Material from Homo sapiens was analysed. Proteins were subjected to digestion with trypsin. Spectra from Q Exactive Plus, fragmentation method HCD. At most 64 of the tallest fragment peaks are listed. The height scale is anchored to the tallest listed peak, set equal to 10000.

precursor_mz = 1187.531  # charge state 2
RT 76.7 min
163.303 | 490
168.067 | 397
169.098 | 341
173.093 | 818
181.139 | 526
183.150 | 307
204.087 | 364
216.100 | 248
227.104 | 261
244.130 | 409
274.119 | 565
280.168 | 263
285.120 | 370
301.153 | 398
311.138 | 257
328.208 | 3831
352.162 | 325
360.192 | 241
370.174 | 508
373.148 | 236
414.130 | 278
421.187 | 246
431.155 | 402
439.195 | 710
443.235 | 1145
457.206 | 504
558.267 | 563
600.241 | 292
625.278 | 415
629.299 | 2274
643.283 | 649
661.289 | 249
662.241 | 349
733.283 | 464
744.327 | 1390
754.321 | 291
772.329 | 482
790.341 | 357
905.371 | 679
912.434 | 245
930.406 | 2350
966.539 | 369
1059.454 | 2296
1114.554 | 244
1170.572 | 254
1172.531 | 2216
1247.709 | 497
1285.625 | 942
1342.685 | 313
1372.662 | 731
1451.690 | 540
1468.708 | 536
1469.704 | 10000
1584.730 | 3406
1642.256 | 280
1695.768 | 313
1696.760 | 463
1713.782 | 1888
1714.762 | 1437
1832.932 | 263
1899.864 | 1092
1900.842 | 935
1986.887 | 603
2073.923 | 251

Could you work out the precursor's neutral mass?
The value is 2373.047 Da, the product of (m/z − 1.00728) and 2.

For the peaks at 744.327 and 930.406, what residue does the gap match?
Here the gap is 186.079, a match for tryptophan (W) with its residue mass of 186.079.

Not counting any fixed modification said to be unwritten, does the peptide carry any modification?
Yes, modified as follows: a heavy SILAC label on R21.

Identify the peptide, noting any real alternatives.
TAAGSSWEDPSLLEWDADDFR(+6.02)
Chance of being right: 99%
Lower-ranked matches: none

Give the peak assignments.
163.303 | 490 unknown
168.067 | 397 unknown
169.098 | 341 unknown
173.093 | 818 b2
181.139 | 526 y1
183.150 | 307 unknown
204.087 | 364 unknown
216.100 | 248 AGS internal
227.104 | 261 unknown
244.130 | 409 b3
274.119 | 565 SW internal
280.168 | 263 unknown
285.120 | 370 unknown
301.153 | 398 b4
311.138 | 257 unknown
328.208 | 3831 y2
352.162 | 325 unknown
360.192 | 241 unknown
370.174 | 508 b5-H2O
373.148 | 236 unknown
414.130 | 278 unknown
421.187 | 246 unknown
431.155 | 402 WED internal
439.195 | 710 unknown
443.235 | 1145 y3
457.206 | 504 b6-H2O
558.267 | 563 y4
600.241 | 292 unknown
625.278 | 415 unknown
629.299 | 2274 y5
643.283 | 649 b7-H2O
661.289 | 249 b7
662.241 | 349 unknown
733.283 | 464 unknown
744.327 | 1390 y6
754.321 | 291 unknown
772.329 | 482 b8-H2O
790.341 | 357 b8
905.371 | 679 b9
912.434 | 245 unknown
930.406 | 2350 y7
966.539 | 369 unknown
1059.454 | 2296 y8
1114.554 | 244 unknown
1170.572 | 254 unknown
1172.531 | 2216 y9
1247.709 | 497 unknown
1285.625 | 942 y10
1342.685 | 313 unknown
1372.662 | 731 y11
1451.690 | 540 y12-H2O
1468.708 | 536 unknown
1469.704 | 10000 y12
1584.730 | 3406 y13
1642.256 | 280 unknown
1695.768 | 313 y14-H2O
1696.760 | 463 y14-NH3
1713.782 | 1888 y14
1714.762 | 1437 unknown
1832.932 | 263 unknown
1899.864 | 1092 y15
1900.842 | 935 unknown
1986.887 | 603 y16
2073.923 | 251 y17